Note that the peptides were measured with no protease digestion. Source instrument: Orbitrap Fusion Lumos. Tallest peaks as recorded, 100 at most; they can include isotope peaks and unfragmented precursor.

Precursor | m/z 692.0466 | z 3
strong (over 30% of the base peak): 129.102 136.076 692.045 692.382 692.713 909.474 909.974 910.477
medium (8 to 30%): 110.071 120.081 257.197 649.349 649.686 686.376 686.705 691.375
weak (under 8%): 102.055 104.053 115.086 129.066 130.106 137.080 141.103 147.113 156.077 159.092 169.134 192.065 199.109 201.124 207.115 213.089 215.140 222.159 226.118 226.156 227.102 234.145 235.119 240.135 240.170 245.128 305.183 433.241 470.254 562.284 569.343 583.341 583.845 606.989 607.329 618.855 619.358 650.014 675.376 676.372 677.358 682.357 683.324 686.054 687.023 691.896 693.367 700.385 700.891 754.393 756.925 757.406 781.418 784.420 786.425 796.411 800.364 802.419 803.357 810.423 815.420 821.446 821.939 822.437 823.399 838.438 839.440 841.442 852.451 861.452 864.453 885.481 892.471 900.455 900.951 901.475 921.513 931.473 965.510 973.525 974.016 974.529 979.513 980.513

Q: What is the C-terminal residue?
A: Lysine, K.

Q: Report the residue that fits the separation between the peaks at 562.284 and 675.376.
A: The observed gap, 113.092, agrees with the residue mass of leucine or isoleucine (L/I), 113.084.

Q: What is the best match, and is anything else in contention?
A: KKPQERGDLIAYLEQASK
Assignment confidence: 99%

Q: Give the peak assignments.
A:
909.474  y8
692.382  p³⁺ isotope
129.102  b2²⁺
692.045  p³⁺
692.713  p³⁺ 2nd isotope
910.477  y8 isotope
136.076  imm. Y
257.197  b2
649.686  y17³⁺ isotope
686.705  p-NH3³⁺ isotope
649.349  y17³⁺
686.376  p-NH3³⁺
973.525  y17²⁺
102.055  imm. E
234.145  y2
700.385  b12²⁺
583.341  b10²⁺
838.438  y7
618.855  b11²⁺
675.376  y6
470.254  b8²⁺
240.170  b2-NH3
562.284  y5
821.446  b14²⁺
686.054  p-H2O³⁺
756.925  b13²⁺
900.951  y16-H2O²⁺ isotope
433.241  y4
305.183  y3
226.118  int(PQ)
147.113  y1
900.455  y16-H2O²⁺
619.358  b11²⁺ isotope
137.080  imm. Y isotope
583.845  b10²⁺ isotope
700.891  b12²⁺ isotope
839.440  y7 isotope
226.156  int(KP)
852.451  y15-NH3²⁺
885.481  b15²⁺